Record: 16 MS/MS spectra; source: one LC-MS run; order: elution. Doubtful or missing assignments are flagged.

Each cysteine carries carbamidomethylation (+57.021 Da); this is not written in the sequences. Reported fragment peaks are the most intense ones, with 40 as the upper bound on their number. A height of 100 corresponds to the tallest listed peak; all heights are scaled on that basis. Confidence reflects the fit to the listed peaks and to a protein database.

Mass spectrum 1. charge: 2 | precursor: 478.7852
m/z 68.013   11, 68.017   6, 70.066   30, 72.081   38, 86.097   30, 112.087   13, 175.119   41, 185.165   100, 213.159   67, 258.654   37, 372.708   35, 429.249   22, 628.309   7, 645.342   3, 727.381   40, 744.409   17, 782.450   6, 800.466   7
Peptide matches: {"VIVEQGRR": "good, 90%"}
Cleavages seen: 5 of 7
Peak labels: 72.081 = immonium V, 86.097 = immonium L/I, 112.087 = immonium R-NH3, 175.119 = y1, 185.165 = a2, 213.159 = b2, 258.654 = y4++, 372.708 = y6++, 429.249 = y7++, 628.309 = y5-NH3, 645.342 = y5, 727.381 = y6-NH3, 744.409 = y6, 782.450 = b7

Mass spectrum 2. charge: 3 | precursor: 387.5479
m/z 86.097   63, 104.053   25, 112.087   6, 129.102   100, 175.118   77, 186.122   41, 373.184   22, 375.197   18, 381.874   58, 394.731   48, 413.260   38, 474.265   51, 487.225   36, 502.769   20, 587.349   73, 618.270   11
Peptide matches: {"RTDNMIVRR": "good, 90%"}
Cleavages seen: 5 of 8
Peak labels: 86.097 = immonium L/I, 104.053 = immonium M, 112.087 = immonium R-NH3, 175.118 = y1, 373.184 = b3, 381.874 = precursor-NH3+++, 394.731 = y6++, 413.260 = y3-NH3, 487.225 = b4, 502.769 = y8++, 618.270 = b5

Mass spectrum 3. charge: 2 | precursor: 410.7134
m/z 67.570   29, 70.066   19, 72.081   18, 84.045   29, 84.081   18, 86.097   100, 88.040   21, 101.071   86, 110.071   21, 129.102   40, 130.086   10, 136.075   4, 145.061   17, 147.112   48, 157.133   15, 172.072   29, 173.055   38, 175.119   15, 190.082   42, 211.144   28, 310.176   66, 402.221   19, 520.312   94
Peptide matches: {"DGQPLYK": "fair, 75%"}
Peak labels: 70.066 = immonium P, 84.045 = immonium Q-NH3, 84.081 = immonium K-NH3, 86.097 = immonium L/I, 88.040 = a1, 101.071 = immonium Q, 129.102 = y1-H2O, 130.086 = y1-NH3, 136.075 = immonium Y, 145.061 = a2, 147.112 = y1, 173.055 = b2, 211.144 = int. PL, 310.176 = y2, 520.312 = y4

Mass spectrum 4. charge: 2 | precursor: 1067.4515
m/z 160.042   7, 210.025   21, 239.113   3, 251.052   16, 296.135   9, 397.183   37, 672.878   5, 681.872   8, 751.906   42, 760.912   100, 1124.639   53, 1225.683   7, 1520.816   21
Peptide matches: no confident match

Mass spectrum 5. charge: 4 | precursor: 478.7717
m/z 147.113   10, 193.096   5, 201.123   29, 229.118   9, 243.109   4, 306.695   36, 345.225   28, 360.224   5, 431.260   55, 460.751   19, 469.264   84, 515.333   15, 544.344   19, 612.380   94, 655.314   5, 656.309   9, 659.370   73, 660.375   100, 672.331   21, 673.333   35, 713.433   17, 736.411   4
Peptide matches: no reliable match

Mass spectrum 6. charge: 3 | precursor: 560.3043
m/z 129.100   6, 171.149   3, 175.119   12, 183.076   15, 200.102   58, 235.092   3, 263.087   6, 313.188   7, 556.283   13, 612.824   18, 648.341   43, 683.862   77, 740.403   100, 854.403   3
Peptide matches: {"AQLAALTRPANEGGGPR": "good, 90%"}
Cleavages seen: 7 of 16
Peak labels: 175.119 = y1, 183.076 = b2-NH3, 200.102 = b2, 313.188 = b3, 556.283 = y11++, 612.824 = y12++, 648.341 = y13++, 683.862 = y14++, 740.403 = y15++, 854.403 = y9

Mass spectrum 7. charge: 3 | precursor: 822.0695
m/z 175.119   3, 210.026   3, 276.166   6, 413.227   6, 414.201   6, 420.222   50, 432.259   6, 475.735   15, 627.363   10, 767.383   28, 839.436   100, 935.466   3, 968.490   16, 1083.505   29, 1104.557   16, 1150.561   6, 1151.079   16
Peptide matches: no peptide assigned

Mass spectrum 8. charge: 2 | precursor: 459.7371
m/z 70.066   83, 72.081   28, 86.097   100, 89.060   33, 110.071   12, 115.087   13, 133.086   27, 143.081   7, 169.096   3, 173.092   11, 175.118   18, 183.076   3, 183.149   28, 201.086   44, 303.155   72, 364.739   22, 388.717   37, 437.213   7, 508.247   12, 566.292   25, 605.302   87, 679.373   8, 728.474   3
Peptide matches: {"EALPAFDR": "fair, 70%", "EAIPAFDR": "speculative, 25%"}
These differ only by I and L, which have the same mass.
Peak labels (best match): 70.066 = immonium P, 86.097 = immonium L/I, 169.096 = int. PA, 173.092 = a2, 175.118 = y1, 183.076 = b2-H2O, 201.086 = b2, 303.155 = y5++, 437.213 = y3, 508.247 = y4, 605.302 = y5

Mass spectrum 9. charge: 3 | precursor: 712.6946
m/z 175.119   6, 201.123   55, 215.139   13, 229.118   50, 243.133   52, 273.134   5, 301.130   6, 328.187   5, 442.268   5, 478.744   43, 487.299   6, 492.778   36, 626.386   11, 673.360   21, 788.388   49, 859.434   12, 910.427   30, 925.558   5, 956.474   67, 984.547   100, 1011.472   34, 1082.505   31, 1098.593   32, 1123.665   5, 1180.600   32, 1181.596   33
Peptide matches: {"GLDGLIHTTSGQPADADVNVR": "good, 90%"}
Cleavages seen: 6 of 20
Peak labels: 175.119 = y1, 478.744 = y9++, 487.299 = y4, 673.360 = y6, 788.388 = y7, 859.434 = y8, 956.474 = y9, 1180.600 = b12, 1181.596 = b12 iso1

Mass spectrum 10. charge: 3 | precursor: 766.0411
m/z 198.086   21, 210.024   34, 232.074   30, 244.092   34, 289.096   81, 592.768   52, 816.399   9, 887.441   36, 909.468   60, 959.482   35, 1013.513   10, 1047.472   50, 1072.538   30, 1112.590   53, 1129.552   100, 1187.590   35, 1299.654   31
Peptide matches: {"RLCQGVEAVVHCAGAVGNWGR": "good, 90%"}
Cleavages seen: 5 of 20
Peak labels: 289.096 = int. CAG, 592.768 = y11++, 816.399 = y8, 887.441 = y9, 1013.513 = b9, 1047.472 = y10, 1112.590 = b10

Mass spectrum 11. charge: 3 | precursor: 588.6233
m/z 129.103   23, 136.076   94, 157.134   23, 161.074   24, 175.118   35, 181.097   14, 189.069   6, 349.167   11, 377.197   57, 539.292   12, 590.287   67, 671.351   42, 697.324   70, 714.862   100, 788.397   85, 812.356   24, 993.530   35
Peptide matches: {"GMFSYTGFSVEQVRR": "good, 90%"}
Cleavages seen: 5 of 14
Peak labels: 136.076 = immonium Y, 161.074 = a2, 175.118 = y1, 189.069 = b2, 539.292 = y9++, 671.351 = y11++, 714.862 = y12++, 788.397 = y13++

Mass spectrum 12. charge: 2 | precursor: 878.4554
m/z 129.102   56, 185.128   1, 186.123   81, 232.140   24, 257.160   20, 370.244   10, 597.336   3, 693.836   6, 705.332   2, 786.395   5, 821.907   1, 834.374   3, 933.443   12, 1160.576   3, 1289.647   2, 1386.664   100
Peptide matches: not identified

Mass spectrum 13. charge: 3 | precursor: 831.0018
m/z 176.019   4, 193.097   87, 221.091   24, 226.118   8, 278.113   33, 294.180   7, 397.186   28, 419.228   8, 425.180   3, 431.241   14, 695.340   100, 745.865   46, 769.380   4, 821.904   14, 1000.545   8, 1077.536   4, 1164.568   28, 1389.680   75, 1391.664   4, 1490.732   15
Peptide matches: none found

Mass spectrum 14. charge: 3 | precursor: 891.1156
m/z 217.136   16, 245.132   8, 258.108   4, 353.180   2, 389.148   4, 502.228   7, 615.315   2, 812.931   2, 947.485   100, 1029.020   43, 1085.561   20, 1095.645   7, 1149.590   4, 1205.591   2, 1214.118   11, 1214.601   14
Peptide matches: {"LMEQLYPGDEERDPNVIEVLVGR": "good, 90%"}
Cleavages seen: 7 of 22
Peak labels: 217.136 = a2, 245.132 = b2, 258.108 = int. EQ, 389.148 = int. MEQ, 502.228 = b4, 615.315 = b5, 812.931 = y14++, 947.485 = y17++, 1029.020 = y18++, 1085.561 = y19++, 1095.645 = y10, 1149.590 = y20++, 1205.591 = y21-NH3++, 1214.118 = y21++

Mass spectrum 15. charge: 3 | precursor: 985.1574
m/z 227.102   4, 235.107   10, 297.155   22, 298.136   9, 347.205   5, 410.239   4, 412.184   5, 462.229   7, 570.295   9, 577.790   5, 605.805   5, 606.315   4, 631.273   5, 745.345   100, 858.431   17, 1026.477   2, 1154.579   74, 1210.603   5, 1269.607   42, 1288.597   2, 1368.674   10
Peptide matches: {"DFPEAAFSLYFLALVDPAQIPADDTAR": "good, 90%"}
Cleavages seen: 9 of 26
Peak labels: 227.102 = int. PE, 235.107 = a2, 297.155 = int. PAQ, 347.205 = y3, 410.239 = int. PAQI, 412.184 = int. DPAQ, 462.229 = y4, 577.790 = y11++, 631.273 = b6, 745.345 = y7, 858.431 = y8, 1154.579 = y11, 1269.607 = y12, 1288.597 = b11, 1368.674 = y13

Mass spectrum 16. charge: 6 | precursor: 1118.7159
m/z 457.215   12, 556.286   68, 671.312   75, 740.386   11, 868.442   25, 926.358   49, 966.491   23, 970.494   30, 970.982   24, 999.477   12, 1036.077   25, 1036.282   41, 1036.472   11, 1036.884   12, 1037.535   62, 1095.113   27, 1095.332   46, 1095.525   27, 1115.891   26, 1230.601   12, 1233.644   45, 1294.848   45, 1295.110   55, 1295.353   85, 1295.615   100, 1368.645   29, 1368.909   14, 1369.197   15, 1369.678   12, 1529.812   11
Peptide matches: not identified

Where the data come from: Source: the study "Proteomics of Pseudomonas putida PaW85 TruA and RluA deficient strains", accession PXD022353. Sample source (organism): Pseudomonas putida KT2440. Recorded for this sample: strain: PaW85 (KT2440 isogenic); material: whole cells; genotype: rluA deletion; medium: M9 glucose + casamino acids; time: mid-log phase. Digested with trypsin. Run on LTQ Orbitrap XL.